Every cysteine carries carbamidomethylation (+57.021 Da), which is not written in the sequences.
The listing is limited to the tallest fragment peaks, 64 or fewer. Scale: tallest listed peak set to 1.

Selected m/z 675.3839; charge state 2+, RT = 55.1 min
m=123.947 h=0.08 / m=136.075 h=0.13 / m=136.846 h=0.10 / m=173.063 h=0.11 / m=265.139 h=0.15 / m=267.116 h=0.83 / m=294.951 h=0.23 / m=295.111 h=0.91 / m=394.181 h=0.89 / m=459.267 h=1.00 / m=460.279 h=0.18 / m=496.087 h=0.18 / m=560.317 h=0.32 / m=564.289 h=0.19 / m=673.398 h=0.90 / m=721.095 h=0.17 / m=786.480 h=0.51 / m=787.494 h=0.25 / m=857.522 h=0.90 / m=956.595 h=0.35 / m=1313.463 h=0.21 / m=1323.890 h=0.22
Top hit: MYVVAIITGQVR
Posterior probability: 0.99
Intensity explained: 79% | Cleavages seen: 7 of 11 | Protein: Prostaglandin E synthase (PTGES, O14684) | Residues: 27-38 | Taxon: Homo sapiens | Order not fixed by the main ion series: M1-Y2, G9-R12
Marked peaks:
m=123.947 h=0.08 "unassigned" / m=136.075 h=0.13 "imm Y" / m=136.846 h=0.10 "unassigned" / m=173.063 h=0.11 "unassigned" / m=265.139 h=0.15 "unassigned" / m=267.116 h=0.83 "a2" / m=294.951 h=0.23 "unassigned" / m=295.111 h=0.91 "b2" / m=394.181 h=0.89 "b3" / m=459.267 h=1.00 "y4" / m=460.279 h=0.18 "unassigned" / m=496.087 h=0.18 "unassigned" / m=560.317 h=0.32 "y5" / m=564.289 h=0.19 "b5" / m=673.398 h=0.90 "y6" / m=721.095 h=0.17 "unassigned" / m=786.480 h=0.51 "y7" / m=787.494 h=0.25 "unassigned" / m=857.522 h=0.90 "y8" / m=956.595 h=0.35 "y9" / m=1313.463 h=0.21 "unassigned" / m=1323.890 h=0.22 "unassigned"

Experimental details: The sample material stems from Homo sapiens. The proteins were cleaved with trypsin. Precursors were fragmented using HCD.